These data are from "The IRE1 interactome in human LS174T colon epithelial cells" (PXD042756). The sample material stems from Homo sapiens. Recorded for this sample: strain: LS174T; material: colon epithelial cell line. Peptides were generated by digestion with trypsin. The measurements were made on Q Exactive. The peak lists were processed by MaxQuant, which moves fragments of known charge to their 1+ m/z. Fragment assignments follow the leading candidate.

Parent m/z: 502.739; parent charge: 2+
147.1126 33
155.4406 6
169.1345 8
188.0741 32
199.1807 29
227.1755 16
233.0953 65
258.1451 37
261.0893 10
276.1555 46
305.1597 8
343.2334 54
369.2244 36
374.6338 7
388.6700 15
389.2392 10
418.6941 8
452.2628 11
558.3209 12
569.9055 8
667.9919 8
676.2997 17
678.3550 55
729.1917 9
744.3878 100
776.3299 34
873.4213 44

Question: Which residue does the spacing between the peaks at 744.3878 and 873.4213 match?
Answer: A gap of 129.0335 fits glutamate (E), residue mass 129.0426.

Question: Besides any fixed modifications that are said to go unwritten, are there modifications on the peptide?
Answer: None.

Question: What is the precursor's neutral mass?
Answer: Evaluating 2 × (m/z − 1.00728) gives 1003.463 Da.

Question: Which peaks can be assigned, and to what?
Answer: 147.1126: y1 +K; 343.2334: y3 +PV; 558.3209: y5 +SQ; 744.3878: y7 +GE; 873.4213: y8 +E; 261.0893: b2 +ME; 233.0953: a2

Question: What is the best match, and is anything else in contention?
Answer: MEGESQPVK (very strong)

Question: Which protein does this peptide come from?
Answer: Clathrin heavy chain 1 (CLTC, Q00610), residues 132 to 140.

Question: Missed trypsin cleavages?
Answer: No.

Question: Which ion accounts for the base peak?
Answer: What appears at m/z 744.3878 is y7, namely the last 7 residues (GESQPVK), charge 1+.